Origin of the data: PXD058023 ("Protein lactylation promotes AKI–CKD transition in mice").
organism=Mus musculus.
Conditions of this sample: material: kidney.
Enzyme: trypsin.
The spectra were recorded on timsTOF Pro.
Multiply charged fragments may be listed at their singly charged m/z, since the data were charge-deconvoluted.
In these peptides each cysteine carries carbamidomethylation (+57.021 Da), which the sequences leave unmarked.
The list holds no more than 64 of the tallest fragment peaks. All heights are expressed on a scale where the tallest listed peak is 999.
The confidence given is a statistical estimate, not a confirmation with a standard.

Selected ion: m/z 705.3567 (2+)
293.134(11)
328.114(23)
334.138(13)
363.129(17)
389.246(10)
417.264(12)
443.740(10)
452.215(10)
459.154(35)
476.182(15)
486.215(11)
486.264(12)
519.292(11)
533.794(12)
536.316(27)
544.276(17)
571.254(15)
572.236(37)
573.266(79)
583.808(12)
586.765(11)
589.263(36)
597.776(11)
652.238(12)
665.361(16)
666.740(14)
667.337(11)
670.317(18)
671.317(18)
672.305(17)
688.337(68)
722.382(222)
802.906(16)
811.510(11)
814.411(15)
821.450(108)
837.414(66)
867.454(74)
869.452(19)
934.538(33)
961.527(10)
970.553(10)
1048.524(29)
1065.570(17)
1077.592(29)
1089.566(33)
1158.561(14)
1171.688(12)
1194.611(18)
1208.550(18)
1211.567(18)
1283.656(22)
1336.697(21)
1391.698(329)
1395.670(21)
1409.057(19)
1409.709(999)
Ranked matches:
  QSEMLVGEFK[hydroxyisobutyryl]R: 0.90
Molecular formula: C61H100N16O20S; Theoretical neutral mass: 1408.7021 Da; Mass error: -2.3 ppm; Bonds covered: 8 of 10; Source protein: Uveal autoantigen with coiled-coil domains and ankyrin repeats (Uaca, Q8CGB3); Observed mass: 1408.699 Da
Matched peaks: 328.11 b3-NH3 | 334.14 int GEF | 389.25 y2 | 459.15 b4-NH3 | 476.18 b4 | 519.29 y3-NH3 | 536.32 y3 | 571.25 b5-H2O | 572.24 b5-NH3 | 589.26 b5 | 665.36 y4 | 670.32 b6-H2O | 671.32 b6-NH3 | 688.34 b6 | 722.38 y5 | 821.45 y6 | 934.54 y7 | 1065.57 y8 | 1194.61 y9 | 1409.71 parent